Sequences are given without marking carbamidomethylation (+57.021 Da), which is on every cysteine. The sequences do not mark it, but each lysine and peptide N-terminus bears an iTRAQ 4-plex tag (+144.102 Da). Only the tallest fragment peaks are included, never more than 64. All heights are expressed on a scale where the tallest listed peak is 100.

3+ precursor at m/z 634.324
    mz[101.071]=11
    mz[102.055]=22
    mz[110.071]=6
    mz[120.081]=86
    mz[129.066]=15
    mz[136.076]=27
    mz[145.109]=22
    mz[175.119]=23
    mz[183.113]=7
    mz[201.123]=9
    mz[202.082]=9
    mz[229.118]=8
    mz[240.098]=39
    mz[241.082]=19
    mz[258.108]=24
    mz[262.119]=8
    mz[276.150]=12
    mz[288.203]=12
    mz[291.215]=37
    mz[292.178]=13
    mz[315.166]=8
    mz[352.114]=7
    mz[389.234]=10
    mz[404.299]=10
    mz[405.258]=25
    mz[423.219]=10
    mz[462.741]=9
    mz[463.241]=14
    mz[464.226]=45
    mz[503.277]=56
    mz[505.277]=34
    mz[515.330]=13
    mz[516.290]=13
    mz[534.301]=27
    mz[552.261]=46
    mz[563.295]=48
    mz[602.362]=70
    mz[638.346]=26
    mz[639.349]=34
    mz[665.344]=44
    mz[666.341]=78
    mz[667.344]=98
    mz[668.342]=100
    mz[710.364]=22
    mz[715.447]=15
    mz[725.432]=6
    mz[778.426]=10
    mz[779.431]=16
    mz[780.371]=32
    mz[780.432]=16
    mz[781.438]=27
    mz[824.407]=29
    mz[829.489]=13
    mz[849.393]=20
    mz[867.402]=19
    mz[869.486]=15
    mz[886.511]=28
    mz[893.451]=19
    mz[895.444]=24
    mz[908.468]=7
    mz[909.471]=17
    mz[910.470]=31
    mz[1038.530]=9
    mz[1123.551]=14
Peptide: GFDVFNALDLMENK, 0.90
Modified residues: only the fixed ones
Chemical formula: C80[13C]6H133N19[15N]2O25S
Cleavages seen: 11 of 13
Order taken from the database: G1-D3
Fragment annotation:
mz,ion
291.22,y1+
405.26,y2+
534.30,y3+
665.34,y4+
778.43,y5+
893.45,y6+
464.23,b3+
563.30,b4+
710.36,b5+
824.41,b6+
895.44,b7+
1123.55,b9+
516.29,y3-H2O+
102.06,E immonium
120.08,F immonium
145.11,whole tag

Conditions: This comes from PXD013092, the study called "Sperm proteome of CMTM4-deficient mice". The specimen is from Mus musculus. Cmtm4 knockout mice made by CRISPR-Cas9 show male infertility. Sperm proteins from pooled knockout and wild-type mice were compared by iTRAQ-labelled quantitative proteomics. Recorded for this sample: material: sperm; itraq mix: Cmtm4 knockout and wild type. Peptides were produced with trypsin as the protease. What were the spectra measured on? Q Exactive.